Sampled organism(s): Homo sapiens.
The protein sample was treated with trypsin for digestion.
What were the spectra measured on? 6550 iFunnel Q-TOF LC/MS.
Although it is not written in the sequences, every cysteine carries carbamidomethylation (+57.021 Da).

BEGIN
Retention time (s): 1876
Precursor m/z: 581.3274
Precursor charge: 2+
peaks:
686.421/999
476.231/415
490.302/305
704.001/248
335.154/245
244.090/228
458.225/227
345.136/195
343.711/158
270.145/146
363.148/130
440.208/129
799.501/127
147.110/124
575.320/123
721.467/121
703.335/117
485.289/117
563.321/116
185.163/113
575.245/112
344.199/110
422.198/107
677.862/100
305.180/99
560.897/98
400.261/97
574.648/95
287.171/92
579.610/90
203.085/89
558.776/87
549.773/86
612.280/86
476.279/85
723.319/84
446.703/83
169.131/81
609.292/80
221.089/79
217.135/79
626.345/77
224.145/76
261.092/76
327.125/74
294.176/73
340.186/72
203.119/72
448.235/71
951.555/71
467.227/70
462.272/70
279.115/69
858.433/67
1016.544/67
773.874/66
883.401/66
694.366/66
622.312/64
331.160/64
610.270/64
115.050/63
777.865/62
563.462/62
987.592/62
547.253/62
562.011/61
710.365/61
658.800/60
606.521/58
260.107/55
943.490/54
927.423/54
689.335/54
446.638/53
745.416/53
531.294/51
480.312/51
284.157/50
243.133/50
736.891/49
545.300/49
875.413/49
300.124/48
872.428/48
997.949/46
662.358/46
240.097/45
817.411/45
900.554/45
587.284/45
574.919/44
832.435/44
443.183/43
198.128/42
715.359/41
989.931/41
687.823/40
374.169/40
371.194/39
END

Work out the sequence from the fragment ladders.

Precursor record: m/z 581.3274 | charge 2+ | neutral mass 1160.640 Da.

y fragments, read from the C-terminus, starting with one water and one proton (19.018):
y1 147.110: +128.092 = K
y2 294.176: +147.066 = F
y4 490.302: +196.126 = a gap that may be P + V (this step gives no order)
y6 686.421: +196.119 = a gap that may be P + V (this step gives no order)
y7 799.501: +113.080 = L/I
y8 900.554: +101.053 = T
y9 987.592: +87.038 = S
What is left from the last y ion to MH+: 174.06 = a gap consistent with S + S

b-ion ladder, read starting at the N-terminus, from a single proton (1.007):
b ion 363.148: +362.141 = a stretch of undetermined residues
b ion 476.231: +113.083 = L/I

These singly charged ions give only part of the sequence: <gap 174.06>STL<gap 196.119><gap 196.126>FK. L is written for L/I.

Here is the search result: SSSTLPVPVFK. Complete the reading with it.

174.06 = SS (calculated 174.064)
196.119 = PV (calculated 196.121)
196.126 = PV (calculated 196.121)
Calculated mass 1160.644 Da; observed 1160.640 Da.

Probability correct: 99%
What each peak is: y1+ at 147.110, b3-H2O+ at 244.090, y2+ at 294.176, a4+ at 335.154, y6++ at 343.711, b4-H2O+ at 345.136, b4+ at 363.148, y7++ at 400.261, a5+ at 448.235, b5-H2O+ at 458.225, b5+ at 476.231, y9-H2O++ at 485.289, y4+ at 490.302, y6+ at 686.421, y7+ at 799.501, y8+ at 900.554, y9+ at 987.592